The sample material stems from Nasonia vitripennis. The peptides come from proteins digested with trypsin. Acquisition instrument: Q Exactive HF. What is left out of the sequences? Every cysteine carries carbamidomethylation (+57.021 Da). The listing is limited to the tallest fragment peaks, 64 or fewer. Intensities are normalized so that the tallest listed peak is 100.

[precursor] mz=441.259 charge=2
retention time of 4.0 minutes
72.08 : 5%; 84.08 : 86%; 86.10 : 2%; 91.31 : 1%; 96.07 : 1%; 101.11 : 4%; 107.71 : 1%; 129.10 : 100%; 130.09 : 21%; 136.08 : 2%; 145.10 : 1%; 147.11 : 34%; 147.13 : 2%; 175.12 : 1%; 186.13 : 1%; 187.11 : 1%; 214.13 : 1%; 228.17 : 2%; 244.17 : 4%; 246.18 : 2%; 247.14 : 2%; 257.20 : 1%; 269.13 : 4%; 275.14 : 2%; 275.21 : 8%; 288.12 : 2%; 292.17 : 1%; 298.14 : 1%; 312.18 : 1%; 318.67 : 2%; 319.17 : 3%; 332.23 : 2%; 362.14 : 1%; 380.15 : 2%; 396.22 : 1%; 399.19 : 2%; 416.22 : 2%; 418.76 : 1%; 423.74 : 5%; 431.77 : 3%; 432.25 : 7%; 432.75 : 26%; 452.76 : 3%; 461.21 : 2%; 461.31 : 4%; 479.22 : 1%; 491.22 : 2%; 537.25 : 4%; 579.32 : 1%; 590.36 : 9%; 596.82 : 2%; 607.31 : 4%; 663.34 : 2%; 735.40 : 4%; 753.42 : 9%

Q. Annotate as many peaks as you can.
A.
147.11: y1 +K
275.21: y2 +K
461.31: y4 +SV
590.36: y5 +E
753.42: y6 +Y
292.17: b2 +KY
607.31: b5 +ESV
735.40: b6 +K
129.10: y1-H2O
130.09: y1-NH3
257.20: y2-H2O
275.14: b2-NH3
491.22: b4-NH3
101.11: a1
579.32: a5
432.25: precursor-H2O(2+)
432.75: precursor-NH3(2+)
362.14: int YES-H2O
380.15: int YES
479.22: int YESV
72.08: immonium V
84.08: immonium K-NH3
136.08: immonium Y

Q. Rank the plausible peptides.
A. KYESVKK
Est. probability: 98%